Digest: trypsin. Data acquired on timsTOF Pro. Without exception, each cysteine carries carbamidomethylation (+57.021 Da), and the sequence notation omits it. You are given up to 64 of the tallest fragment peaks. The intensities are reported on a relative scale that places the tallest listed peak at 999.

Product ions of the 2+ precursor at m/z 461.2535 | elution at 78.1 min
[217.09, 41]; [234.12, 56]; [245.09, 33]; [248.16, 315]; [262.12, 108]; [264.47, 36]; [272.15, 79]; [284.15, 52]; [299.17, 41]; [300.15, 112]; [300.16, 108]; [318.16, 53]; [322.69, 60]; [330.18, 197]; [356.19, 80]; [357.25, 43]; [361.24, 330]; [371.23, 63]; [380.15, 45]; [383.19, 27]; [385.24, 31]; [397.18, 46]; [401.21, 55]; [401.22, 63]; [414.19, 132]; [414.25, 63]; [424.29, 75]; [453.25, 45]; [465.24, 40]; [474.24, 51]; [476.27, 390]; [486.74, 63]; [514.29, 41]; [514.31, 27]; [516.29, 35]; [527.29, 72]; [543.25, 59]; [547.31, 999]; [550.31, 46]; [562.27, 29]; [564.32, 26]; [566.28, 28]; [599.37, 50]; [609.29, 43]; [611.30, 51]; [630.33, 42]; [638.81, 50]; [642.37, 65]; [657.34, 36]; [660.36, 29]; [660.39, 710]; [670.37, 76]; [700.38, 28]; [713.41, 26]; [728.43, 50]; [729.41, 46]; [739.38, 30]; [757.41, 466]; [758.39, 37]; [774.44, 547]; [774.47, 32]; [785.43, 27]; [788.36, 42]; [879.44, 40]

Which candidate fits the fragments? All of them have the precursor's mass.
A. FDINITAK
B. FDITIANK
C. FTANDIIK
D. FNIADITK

FNIADITK, labeled D. The matched b and y ions number 1 for A, 1 for B, 1 for C and 7 for D.

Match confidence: 0.99
Fragment ions: 234.12 a2, 245.09 b2-NH3, 248.16 y2, 262.12 b2, 299.17 internal NIA, 361.24 y3, 401.21 internal ADIT, 476.27 y4, 543.25 b5-H2O, 547.31 y5, 642.37 y6-H2O, 657.34 b6-NH3, 660.39 y6, 757.41 y7-NH3, 774.44 y7